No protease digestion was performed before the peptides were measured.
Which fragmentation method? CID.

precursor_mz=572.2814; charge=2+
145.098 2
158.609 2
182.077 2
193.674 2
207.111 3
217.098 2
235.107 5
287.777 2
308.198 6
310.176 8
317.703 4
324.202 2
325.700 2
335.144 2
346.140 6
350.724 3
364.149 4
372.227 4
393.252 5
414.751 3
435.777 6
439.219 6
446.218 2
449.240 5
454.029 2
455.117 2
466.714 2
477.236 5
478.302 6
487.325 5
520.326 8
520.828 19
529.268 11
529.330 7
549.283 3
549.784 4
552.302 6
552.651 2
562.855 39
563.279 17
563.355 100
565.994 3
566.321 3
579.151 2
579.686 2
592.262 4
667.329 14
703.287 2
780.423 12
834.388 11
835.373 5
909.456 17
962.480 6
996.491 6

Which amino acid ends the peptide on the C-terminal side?
Tyrosine, i.e. Y.

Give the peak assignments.
mz,ion
310.176,y2 +KY
439.219,y3 +E
552.302,y4 +L
667.329,y5 +D
780.423,y6 +I
909.456,y7 +E
996.491,y8 +S
235.107,b2 +FS
364.149,b3 +E
477.236,b4 +I
592.262,b5 +D
834.388,b7 +LE
962.480,b8 +K
217.098,b2-H2O
346.140,b3-H2O
207.111,a2
449.240,a4
563.279,precursor-H2O^2

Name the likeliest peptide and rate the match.
FSEIDLEKY
Match confidence: 99%

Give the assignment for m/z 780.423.
m/z 780.423: y6, the last 6 residues (IDLEKY), charge 1+.

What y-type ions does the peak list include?
y2, y3, y4, y5, y6, y7 and y8.

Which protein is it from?
Dihydrofolate reductase 2, mitochondrial (DHFR2, Q86XF0), residues 149 to 157.

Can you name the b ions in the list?
b2, b3, b4, b5, b7 and b8.